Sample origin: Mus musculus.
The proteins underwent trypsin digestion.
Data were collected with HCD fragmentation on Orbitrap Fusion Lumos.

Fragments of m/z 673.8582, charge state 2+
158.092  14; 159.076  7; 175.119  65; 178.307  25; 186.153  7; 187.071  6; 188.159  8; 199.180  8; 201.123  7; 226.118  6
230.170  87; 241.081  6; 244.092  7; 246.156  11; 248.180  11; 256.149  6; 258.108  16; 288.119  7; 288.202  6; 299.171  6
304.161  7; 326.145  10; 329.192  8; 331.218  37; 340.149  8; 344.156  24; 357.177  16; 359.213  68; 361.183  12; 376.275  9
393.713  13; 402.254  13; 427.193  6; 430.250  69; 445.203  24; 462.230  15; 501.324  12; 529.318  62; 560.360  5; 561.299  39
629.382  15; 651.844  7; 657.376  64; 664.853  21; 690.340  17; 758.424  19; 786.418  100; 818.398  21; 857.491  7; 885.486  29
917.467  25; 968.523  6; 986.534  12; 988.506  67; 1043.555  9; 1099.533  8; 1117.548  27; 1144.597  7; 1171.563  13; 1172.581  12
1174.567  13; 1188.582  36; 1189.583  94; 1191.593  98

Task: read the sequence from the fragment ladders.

Given a precursor m/z of 673.8582 and a charge of 2+, the neutral mass equals 1345.702 Da.

y fragments, read from the C-terminus, starting with one water and one proton (19.018):
y1 175.119: +156.101 = R
y2 304.161: +129.042 = E
y3 361.183: +57.022 = G
y4 462.230: +101.047 = T
y5 561.299: +99.069 = V
y6 690.340: +129.041 = E
y7 818.398: +128.058 = Q
y8 917.467: +99.069 = V
y9 988.506: +71.039 = A
Whole peptide (MH+) minus the last y ion: 358.20 = E with the terminal +229.16

Series: b; read from: N-terminus; start: a proton (1.007):
b1 359.213: +358.206 = E with the terminal +229.16
b2 430.250: +71.037 = A
b3 529.318: +99.068 = V
b4 657.376: +128.058 = Q
b5 786.418: +129.042 = E
b6 885.486: +99.068 = V
b7 986.534: +101.048 = T
b8 1043.555: +57.021 = G
From the last b ion up to MH+ less water: 285.14 = a gap (could be E + R, or V + W, in either order)

Spectrum assigned to [TMT6plex]-EAVQEVTGER (calc. 1345.704 Da).

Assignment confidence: 99%
Assigned peaks: 158.092 -> y1-NH3, 159.076 -> TG internal, 175.119 -> y1, 187.071 -> GE internal, 201.123 -> VT internal, 230.170 -> tag ion, 258.108 -> QE internal, 288.119 -> TGE internal, 299.171 -> AVQ internal, 304.161 -> y2, 331.218 -> a1, 344.156 -> y3-NH3, 357.177 -> VQE internal, 359.213 -> b1, 361.183 -> y3, 402.254 -> a2, 430.250 -> b2, 445.203 -> y4-NH3, 462.230 -> y4, 501.324 -> a3, 529.318 -> b3, 561.299 -> y5, 629.382 -> a4, 657.376 -> b4, 664.853 -> precursor-H2O 2+, 690.340 -> y6, 758.424 -> a5, 786.418 -> b5, 818.398 -> y7, 857.491 -> a6, 885.486 -> b6, 917.467 -> y8, 968.523 -> b7-H2O, 986.534 -> b7, 988.506 -> y9, 1043.555 -> b8